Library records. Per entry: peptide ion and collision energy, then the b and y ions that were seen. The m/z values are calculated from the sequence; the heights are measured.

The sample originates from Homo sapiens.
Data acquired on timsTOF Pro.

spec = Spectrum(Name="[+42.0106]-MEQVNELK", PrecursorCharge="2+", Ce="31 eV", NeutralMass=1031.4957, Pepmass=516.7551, moz=np.array([602.351, 730.409, 859.452, 303.101, 503.282, 260.197, 530.228, 389.239]), intensity=np.array([999, 993, 650, 590, 578, 523, 488, 470]), label=["y5", "y6", "y7", "b2", "y4", "y2", "b4", "y3"])

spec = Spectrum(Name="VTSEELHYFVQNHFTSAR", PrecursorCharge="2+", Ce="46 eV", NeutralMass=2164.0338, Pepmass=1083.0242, moz=np.array([546.241, 796.384, 832.406, 1369.665, 960.465, 1059.533]), intensity=np.array([999, 881, 752, 601, 494, 269]), label=["b5", "b7", "y7", "y11", "y8", "y9"])

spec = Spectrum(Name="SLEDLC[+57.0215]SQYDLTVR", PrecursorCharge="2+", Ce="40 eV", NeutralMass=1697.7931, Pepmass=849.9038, moz=np.array([201.123, 981.500, 805.340, 1369.642, 445.193, 603.346, 558.277, 375.235, 766.409, 894.468, 1141.531, 488.319, 933.398, 1254.615]), intensity=np.array([999, 927, 699, 679, 627, 568, 516, 483, 483, 470, 431, 385, 333, 209]), label=["b2", "y8", "b7", "y11", "b4", "y5", "b5", "y3", "y6", "y7", "y9", "y4", "b8", "y10"])

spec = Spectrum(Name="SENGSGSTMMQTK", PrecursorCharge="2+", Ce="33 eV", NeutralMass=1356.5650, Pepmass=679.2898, moz=np.array([883.401, 507.260, 739.348, 826.380, 1027.455]), intensity=np.array([999, 895, 755, 755, 616]), label=["y8", "y4", "y6", "y7", "y10"])

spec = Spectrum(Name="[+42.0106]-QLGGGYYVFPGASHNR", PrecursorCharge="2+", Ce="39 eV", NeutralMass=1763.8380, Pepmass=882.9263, moz=np.array([513.253, 289.162, 781.352, 738.364, 1481.692, 1124.541]), intensity=np.array([999, 742, 617, 580, 558, 367]), label=["y4", "y2", "b7", "y7", "y14", "b10"])